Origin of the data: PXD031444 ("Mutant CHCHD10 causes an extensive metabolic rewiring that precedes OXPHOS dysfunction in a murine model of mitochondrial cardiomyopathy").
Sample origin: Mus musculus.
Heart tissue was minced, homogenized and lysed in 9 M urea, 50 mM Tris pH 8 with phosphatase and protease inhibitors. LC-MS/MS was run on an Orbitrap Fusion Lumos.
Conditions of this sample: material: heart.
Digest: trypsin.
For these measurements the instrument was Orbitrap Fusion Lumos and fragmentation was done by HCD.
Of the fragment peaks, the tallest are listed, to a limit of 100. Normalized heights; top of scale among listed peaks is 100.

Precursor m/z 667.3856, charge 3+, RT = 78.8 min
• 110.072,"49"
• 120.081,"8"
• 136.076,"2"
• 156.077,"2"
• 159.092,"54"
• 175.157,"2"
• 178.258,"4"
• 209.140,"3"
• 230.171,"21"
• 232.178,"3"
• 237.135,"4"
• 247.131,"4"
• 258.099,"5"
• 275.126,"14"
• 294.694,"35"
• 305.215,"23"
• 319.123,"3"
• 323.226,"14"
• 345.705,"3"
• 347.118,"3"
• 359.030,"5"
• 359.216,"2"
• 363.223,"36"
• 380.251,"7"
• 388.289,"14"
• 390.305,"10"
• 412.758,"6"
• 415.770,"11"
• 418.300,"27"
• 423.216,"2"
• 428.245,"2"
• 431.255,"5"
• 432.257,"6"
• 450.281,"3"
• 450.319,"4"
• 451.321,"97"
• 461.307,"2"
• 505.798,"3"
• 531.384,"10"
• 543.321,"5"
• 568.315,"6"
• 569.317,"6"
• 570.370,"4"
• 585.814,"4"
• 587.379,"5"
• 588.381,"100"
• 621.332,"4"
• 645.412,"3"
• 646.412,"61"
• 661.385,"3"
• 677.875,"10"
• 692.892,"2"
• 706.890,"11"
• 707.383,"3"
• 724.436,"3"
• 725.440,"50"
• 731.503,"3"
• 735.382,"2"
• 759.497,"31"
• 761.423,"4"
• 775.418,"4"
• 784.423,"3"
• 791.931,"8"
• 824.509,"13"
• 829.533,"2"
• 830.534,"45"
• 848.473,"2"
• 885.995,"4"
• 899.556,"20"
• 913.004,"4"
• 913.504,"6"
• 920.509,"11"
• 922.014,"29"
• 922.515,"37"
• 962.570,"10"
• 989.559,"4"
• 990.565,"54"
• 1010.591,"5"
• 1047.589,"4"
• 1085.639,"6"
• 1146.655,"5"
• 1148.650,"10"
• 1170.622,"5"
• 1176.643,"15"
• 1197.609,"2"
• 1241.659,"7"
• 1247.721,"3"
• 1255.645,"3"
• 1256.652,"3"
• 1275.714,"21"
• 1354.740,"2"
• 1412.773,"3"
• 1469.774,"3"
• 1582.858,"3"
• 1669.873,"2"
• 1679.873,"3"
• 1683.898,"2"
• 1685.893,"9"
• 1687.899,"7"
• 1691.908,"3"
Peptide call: [TMTpro]-ILDIAC[Carbamidomethyl]WVHHK[TMTpro]
Estimated probability: 99%
Molecular formula: C80[13C]14H148N20[15N]4O21S | Calculated mass: 1999.1323 Da | Precursor error: +1.3 ppm | Bonds covered: 10 of 10 | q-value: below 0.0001 | Order not shown by the fragments: none
Explained peaks: 588.381: y2, 451.321: y1, 646.412: b3, 159.092: immonium W, 990.565: b6, 725.440: y3, 110.072: immonium H, 830.534: b5, 363.223: y3^2, 294.694: y2^2, 759.497: b4, 418.300: b1, 305.215: whole tag, 1275.714: b8, 1176.643: b7, 275.126: HH internal, 824.509: y4, 706.890: b9^2, 677.875: y8^2, 1148.650: a7, 531.384: b2, 962.570: a6, 390.305: a1, 791.931: y10^2, 1241.659: y7, 412.758: y4^2, 1010.591: y5, 1170.622: y6, 570.370: y2-H2O, 585.814: y6^2, 237.135: VH internal, 775.418: b10^2, 247.131: HH-CO internal, 621.332: y7^2, 1412.773: b9, 319.123: C[Carbamidomethyl]W-CO internal, 347.118: C[Carbamidomethyl]W internal, 505.798: y5^2, 1582.858: y10, 661.385: prec-H2O^3, 731.503: a4, 1469.774: y9, 1247.721: a8, 209.140: VH-CO internal, 735.382: y9^2, 423.216: WVH internal, 1354.740: y8